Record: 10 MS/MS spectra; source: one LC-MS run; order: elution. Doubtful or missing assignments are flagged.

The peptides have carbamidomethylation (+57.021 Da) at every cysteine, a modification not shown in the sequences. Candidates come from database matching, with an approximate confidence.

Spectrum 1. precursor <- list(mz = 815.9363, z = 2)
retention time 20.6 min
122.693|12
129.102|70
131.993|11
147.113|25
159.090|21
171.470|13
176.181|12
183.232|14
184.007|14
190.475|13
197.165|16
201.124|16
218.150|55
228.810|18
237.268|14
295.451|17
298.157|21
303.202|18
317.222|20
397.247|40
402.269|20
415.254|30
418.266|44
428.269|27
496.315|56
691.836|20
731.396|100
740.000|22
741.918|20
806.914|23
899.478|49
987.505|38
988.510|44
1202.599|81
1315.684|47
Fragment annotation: 147.113 [y1 +K], 218.150 [y2 +A], 317.222 [y3 +V], 418.266 [y4 +T], 731.396 [y7 +PTD], 987.505 [y10 +GAQ], 1202.599 [y12 +SQ], 1315.684 [y13 +L], 428.269 [b3 +KWL], 899.478 [b8], 129.102 [y1-H2O], 201.124 [y2-NH3], 298.157 [b2-NH3], 806.914 [precursor-NH3++], 159.090 [W immonium], 988.510 [y10 isotope]
What it could be:
* KWLSQGAQPTDTVAK as its M+1 isotope | 99%
Bonds covered: 8 of 14 | Protein's organism: Anaerostipes caccae | Order not fixed by the main ion series: K1-W2, S4-Q5, G6-Q8, P9-D11

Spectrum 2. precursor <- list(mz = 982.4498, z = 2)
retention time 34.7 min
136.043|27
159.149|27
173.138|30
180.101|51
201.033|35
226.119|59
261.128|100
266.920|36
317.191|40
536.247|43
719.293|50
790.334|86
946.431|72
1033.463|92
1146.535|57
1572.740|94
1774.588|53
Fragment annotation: 317.191 [y3 +AAR], 719.293 [y7], 790.334 [y8 +A], 946.431 [y10 +GV], 1033.463 [y11 +S], 1146.535 [y12 +I], 261.128 [b2 +IM[Oxidation]], 226.119 [PQ internal]
What it could be:
* IM[Oxidation]MPQAEISGVAGDDDAAR as its M+1 isotope | 80%
* IM[Oxidation]MPQ[Deamidated]AEISGVAGDDDAAR | 5%
The 1 Da shift has two readings: isotope or deamidation.
Protein's organism: Anaerostipes caccae

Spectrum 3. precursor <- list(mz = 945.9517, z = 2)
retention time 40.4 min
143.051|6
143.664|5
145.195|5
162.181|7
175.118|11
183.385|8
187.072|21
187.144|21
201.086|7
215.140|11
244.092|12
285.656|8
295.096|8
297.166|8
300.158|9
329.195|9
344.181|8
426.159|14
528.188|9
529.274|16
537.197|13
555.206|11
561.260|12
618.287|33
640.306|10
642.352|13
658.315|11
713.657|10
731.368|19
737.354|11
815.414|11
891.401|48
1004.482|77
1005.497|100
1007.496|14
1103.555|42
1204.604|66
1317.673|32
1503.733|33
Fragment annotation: 175.118 [y1 +R], 561.260 [y5], 618.287 [y6 +G], 731.368 [y7 +I], 891.401 [y8 +C], 1004.482 [y9 +L], 1103.555 [y10 +V], 1204.604 [y11 +T], 1317.673 [y12 +I], 1503.733 [y14 +GE], 201.086 [b2 +EA], 426.159 [b5-H2O], 555.206 [b6-H2O], 187.072 [GE internal], 187.144 [IT-CO internal], 215.140 [IT internal], 244.092 [GEG internal], 344.181 [EIT internal]
What it could be:
* EAGEGEITVLCIGGEEAR as its M+1 isotope | 99%
Bonds covered: 11 of 17 | Protein's organism: Anaerostipes caccae | Order not fixed by the main ion series: E1-A2, G3-E4, G5-E6, G14-A17

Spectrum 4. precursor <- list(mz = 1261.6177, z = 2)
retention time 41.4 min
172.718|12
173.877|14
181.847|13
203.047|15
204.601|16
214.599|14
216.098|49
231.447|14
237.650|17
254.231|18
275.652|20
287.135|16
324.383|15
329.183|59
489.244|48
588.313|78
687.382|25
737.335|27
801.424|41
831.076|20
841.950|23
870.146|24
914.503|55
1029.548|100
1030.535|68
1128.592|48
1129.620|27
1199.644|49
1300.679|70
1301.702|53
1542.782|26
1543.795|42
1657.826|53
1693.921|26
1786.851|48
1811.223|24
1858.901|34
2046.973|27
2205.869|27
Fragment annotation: 489.244 [y4], 588.313 [y5 +V], 687.382 [y6 +V], 801.424 [y7 +N], 914.503 [y8 +I], 1029.548 [y9 +D], 1128.592 [y10 +V], 1199.644 [y11 +A], 1300.679 [y12 +T], 1542.782 [y14 +NQ], 1657.826 [y15 +D], 1786.851 [y16 +E], 216.098 [b2 +SQ], 329.183 [b3 +I], 287.135 [y2-NH3], 1543.795 [y14 isotope]
What it could be:
* SQIFSTAEDNQTAVDINVVQGER as its M+1 isotope | 99%
Bonds covered: 14 of 22 | Protein's organism: Anaerostipes caccae | Order not fixed by the main ion series: S1-Q2, F4-A7, N10-Q11, Q20-R23

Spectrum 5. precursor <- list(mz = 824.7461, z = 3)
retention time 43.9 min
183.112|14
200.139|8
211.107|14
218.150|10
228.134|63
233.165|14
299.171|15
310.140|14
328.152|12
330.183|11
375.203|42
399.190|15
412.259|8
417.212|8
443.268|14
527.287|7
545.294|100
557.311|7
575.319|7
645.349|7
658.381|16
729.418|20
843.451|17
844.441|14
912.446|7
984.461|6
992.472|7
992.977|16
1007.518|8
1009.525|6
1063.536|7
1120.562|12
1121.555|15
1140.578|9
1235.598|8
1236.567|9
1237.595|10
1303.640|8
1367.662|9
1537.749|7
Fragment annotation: 218.150 [y2 +AK], 545.294 [y5 +PTE], 658.381 [y6 +L], 729.418 [y7 +A], 843.451 [y8 +N], 1063.536 [y10 +GY], 1120.562 [y11 +G], 1235.598 [y12 +D], 992.472 [y18++], 228.134 [b2 +LN], 375.203 [b3 +F], 1007.518 [b8], 527.287 [y5-H2O], 211.107 [b2-NH3], 200.139 [a2], 299.171 [NAL internal], 310.140 [PTE-H2O internal], 328.152 [PTE internal], 399.190 [PTEA internal], 992.977 [y18++ isotope], 1121.555 [y11 isotope]
What it could be:
* LNFIFEKDTQDGGYNALPTEAK as its M+1 isotope | 99%
Bonds covered: 12 of 21 | Protein's organism: Anaerostipes caccae | Order not fixed by the main ion series: L1-N2, F5-D8, T9-Q10, G13-Y14, P18-E20, A21-K22

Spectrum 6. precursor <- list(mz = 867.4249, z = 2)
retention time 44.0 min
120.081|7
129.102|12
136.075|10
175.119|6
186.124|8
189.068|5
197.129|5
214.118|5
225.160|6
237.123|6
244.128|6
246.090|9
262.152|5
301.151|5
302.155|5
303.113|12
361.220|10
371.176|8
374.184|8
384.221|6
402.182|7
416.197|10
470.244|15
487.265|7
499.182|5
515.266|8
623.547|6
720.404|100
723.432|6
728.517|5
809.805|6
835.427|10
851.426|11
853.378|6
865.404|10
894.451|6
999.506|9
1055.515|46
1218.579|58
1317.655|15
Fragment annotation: 175.119 [y1 +R], 361.220 [y3 +SV], 720.404 [y6 +PYV], 835.427 [y7 +D], 1055.515 [y9 +GY], 1218.579 [y10 +Y], 1317.655 [y11 +V], 302.155 [b3 +LGM], 416.197 [b4 +N], 515.266 [b5 +V], 186.124 [NV-CO internal], 189.068 [GM internal], 214.118 [NV internal], 246.090 [MN internal], 303.113 [GMN internal], 402.182 [GMNV internal], 499.182 [YGYD internal], 136.075 [Y immonium]
What it could be:
* LGMNVYGYDPYVSVR as its M+1 isotope | 99%
Bonds covered: 8 of 14 | Protein's organism: Anaerostipes caccae | Order not fixed by the main ion series: L1-M3, G7-Y8, P10-V12, S13-V14

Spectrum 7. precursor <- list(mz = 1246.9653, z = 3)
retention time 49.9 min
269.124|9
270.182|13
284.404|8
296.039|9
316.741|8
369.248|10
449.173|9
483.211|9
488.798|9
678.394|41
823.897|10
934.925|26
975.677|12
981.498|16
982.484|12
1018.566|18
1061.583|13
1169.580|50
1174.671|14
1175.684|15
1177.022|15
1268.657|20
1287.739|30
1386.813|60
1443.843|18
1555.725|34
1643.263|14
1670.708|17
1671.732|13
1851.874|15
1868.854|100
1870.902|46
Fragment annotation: 678.394 [y6], 981.498 [y9 +STD], 1169.580 [y11 +ST], 1268.657 [y12 +V], 1555.725 [y15 +GDD], 1868.854 [y18 +PTD], 934.925 [y18++], 270.182 [b3 +GVL], 369.248 [b4 +V], 1061.583 [b11], 1174.671 [b12 +L], 1287.739 [b13 +I], 1386.813 [b14 +V], 1443.843 [b15 +G], 269.124 [GPN internal], 1175.684 [b12 isotope]
What it could be:
* GVLVSPTVHGNLIVGPNSQPTDGDDVSTSTDGLSFVR as its M+1 isotope | 75%
* GVLVSPTVHGNLIVGPN[Deamidated]SQPTDGDDVSTSTDGLSFVR | 10%
The 1 Da shift has two readings: isotope or deamidation.
Protein's organism: Anaerostipes caccae

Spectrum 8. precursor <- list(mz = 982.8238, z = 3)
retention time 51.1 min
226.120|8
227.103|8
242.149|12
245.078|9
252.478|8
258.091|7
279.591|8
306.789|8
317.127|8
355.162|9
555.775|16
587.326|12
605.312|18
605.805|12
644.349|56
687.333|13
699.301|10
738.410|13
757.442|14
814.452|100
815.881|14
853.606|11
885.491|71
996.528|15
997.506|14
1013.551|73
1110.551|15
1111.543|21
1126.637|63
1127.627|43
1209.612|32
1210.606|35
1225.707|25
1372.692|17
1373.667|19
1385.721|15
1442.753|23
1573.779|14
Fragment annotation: 587.326 [y5], 644.349 [y6 +G], 757.442 [y7 +L], 814.452 [y8 +G], 885.491 [y9 +A], 1013.551 [y10 +Q], 1126.637 [y11 +I], 1225.707 [y12 +V], 1385.721 [y13 +C], 1442.753 [y14 +G], 1573.779 [y15 +M], 1111.543 [b10], 1210.606 [b11 +V], 605.805 [b11++], 1373.667 [b12 +Y], 687.333 [b12++], 996.528 [y10-NH3], 227.103 [PE internal], 242.149 [IQ internal], 245.078 [DE internal], 317.127 [GCV internal], 355.162 [PEQ internal]
What it could be:
* AN[Deamidated]VKPEQVDEVYMGCVIQAGLGQNVAR | 50%
* ANVKPEQVDEVYMGCVIQAGLGQNVAR as its M+1 isotope | 10%
* ANVKPEQ[Deamidated]VDEVYMGCVIQAGLGQNVAR | 10%

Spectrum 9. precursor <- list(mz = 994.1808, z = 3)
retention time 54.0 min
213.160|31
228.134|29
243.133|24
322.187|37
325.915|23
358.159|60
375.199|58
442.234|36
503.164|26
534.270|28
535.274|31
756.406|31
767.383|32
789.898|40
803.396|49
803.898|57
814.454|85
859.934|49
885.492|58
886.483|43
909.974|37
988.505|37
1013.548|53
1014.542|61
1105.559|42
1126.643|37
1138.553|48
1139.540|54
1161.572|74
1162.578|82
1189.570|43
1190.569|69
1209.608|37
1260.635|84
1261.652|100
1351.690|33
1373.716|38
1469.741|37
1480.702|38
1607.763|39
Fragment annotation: 375.199 [y3 +NNK], 1161.572 [y11], 1260.635 [y12 +V], 1373.716 [y13 +I], 243.133 [b2 +LE], 358.159 [b3 +D], 803.396 [b13++], 859.934 [b14++ +I], 1189.570 [b21++], 803.898 [b13++ isotope], 1162.578 [y11 isotope]
What it could be:
* LEDLTFKEEVTYHIVGSTEADILNNK as its M+2 isotope | 90%
Bonds covered: 7 of 25 | Protein's organism: Anaerostipes caccae | Order not fixed by the main ion series: L1-E2, L4-H13, G16-D21, N24-K26

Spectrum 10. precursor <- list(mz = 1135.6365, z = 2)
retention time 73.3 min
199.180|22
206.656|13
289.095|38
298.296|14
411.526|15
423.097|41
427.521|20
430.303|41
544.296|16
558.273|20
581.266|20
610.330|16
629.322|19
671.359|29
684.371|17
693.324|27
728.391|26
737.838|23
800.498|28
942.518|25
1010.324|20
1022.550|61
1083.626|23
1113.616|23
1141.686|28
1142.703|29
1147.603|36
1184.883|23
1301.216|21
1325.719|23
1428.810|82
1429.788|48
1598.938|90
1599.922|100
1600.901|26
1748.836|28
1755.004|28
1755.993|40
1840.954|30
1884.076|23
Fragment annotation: 430.303 [y4], 800.498 [y7 +RVD], 1141.686 [y10 +ILD], 1428.810 [y13 +TAD], 1598.938 [y15 +GI], 1755.004 [y17 +GV], 671.359 [b7], 942.518 [b10 +GIT], 199.180 [a2], 289.095 [CGA internal], 1755.993 [y17 isotope]
What it could be:
* LLCGAGVGITADILDRVDALVK as its M+1 isotope | 90%
Bonds covered: 7 of 21 | Protein's organism: Anaerostipes caccae | Order not fixed by the main ion series: L1-A5, G6-V7, G8-I9, A11-D12, I13-D15, R16-D18, A19-K22

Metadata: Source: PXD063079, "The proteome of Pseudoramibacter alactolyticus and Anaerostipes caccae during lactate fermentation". Species listed for the study: Anaerostipes caccae and Pseudoramibacter alactolyticus. Proteins were subjected to digestion with trypsin. Instrument: Q Exactive, HCD.